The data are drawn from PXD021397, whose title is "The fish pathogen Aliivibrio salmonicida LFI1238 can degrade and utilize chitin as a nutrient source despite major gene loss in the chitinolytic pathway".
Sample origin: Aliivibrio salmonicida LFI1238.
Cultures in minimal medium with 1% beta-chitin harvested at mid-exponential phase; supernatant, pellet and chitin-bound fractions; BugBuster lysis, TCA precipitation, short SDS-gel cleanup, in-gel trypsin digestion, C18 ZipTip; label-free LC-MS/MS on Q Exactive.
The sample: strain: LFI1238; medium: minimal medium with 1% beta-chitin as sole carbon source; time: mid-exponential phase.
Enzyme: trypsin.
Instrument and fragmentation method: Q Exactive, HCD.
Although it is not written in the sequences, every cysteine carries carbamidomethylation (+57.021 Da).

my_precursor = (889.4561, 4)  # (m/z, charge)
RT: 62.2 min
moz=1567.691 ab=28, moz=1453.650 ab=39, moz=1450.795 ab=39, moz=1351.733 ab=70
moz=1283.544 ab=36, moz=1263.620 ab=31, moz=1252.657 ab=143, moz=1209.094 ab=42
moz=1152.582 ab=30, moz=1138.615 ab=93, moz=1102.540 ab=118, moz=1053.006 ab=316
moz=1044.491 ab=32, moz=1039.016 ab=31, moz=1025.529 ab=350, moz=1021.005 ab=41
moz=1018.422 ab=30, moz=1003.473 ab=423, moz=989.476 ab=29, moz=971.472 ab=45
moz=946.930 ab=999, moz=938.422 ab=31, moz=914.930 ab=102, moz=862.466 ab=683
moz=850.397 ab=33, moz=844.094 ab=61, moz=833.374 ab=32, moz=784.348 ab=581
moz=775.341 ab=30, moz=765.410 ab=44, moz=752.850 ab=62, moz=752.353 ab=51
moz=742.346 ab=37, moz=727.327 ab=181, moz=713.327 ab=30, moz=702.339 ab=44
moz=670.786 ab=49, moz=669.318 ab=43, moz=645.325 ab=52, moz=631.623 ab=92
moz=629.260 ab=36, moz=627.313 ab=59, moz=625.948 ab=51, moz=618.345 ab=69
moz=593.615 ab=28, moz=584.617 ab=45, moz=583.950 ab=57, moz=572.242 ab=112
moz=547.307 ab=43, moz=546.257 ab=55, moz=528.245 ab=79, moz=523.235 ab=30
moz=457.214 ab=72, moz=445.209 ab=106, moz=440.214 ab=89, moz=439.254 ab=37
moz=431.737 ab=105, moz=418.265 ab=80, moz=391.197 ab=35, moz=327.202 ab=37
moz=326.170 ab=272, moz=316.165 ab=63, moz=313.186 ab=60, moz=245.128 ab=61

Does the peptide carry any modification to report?
Yes, oxidation on M8.

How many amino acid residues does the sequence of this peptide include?
Its length is 32 residues.

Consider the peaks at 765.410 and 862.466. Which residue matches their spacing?
Difference 97.056, in line with proline (P) (residue mass 97.053).

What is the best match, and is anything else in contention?
RGQDDGIM(ox)EQHGINPIDIVVVNLYPFAETVAK (0.99)

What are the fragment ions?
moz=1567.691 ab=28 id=b14, moz=1453.650 ab=39 id=b13, moz=1450.795 ab=39 id=y13, moz=1351.733 ab=70 id=y12
moz=1283.544 ab=36 id=b11, moz=1263.620 ab=31 id=?, moz=1252.657 ab=143 id=y11, moz=1209.094 ab=42 id=b22++
moz=1152.582 ab=30 id=?, moz=1138.615 ab=93 id=y10, moz=1102.540 ab=118 id=b20++, moz=1053.006 ab=316 id=b19++
moz=1044.491 ab=32 id=b19-NH3++, moz=1039.016 ab=31 id=?, moz=1025.529 ab=350 id=y9, moz=1021.005 ab=41 id=?
moz=1018.422 ab=30 id=b9, moz=1003.473 ab=423 id=b18++, moz=989.476 ab=29 id=?, moz=971.472 ab=45 id=?
moz=946.930 ab=999 id=b17++, moz=938.422 ab=31 id=b17-NH3++, moz=914.930 ab=102 id=?, moz=862.466 ab=683 id=y8
moz=850.397 ab=33 id=?, moz=844.094 ab=61 id=b23+++, moz=833.374 ab=32 id=?, moz=784.348 ab=581 id=b14++
moz=775.341 ab=30 id=b14-H2O++, moz=765.410 ab=44 id=y7, moz=752.850 ab=62 id=?, moz=752.353 ab=51 id=?
moz=742.346 ab=37 id=b7, moz=727.327 ab=181 id=b13++, moz=713.327 ab=30 id=?, moz=702.339 ab=44 id=b19+++
moz=670.786 ab=49 id=b12++, moz=669.318 ab=43 id=b18+++, moz=645.325 ab=52 id=internal PFAETV, moz=631.623 ab=92 id=b17+++
moz=629.260 ab=36 id=b6, moz=627.313 ab=59 id=?, moz=625.948 ab=51 id=?, moz=618.345 ab=69 id=y6
moz=593.615 ab=28 id=?, moz=584.617 ab=45 id=?, moz=583.950 ab=57 id=?, moz=572.242 ab=112 id=b5
moz=547.307 ab=43 id=y5, moz=546.257 ab=55 id=internal PFAET, moz=528.245 ab=79 id=?, moz=523.235 ab=30 id=b14+++
moz=457.214 ab=72 id=b4, moz=445.209 ab=106 id=internal PFAE, moz=440.214 ab=89 id=internal NPID, moz=439.254 ab=37 id=internal PIDI
moz=431.737 ab=105 id=y8++, moz=418.265 ab=80 id=y4, moz=391.197 ab=35 id=internal NLY, moz=327.202 ab=37 id=internal VNL
moz=326.170 ab=272 id=internal PID, moz=316.165 ab=63 id=internal PFA, moz=313.186 ab=60 id=internal VVN, moz=245.128 ab=61 id=internal PF

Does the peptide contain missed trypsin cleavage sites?
1, located after R1.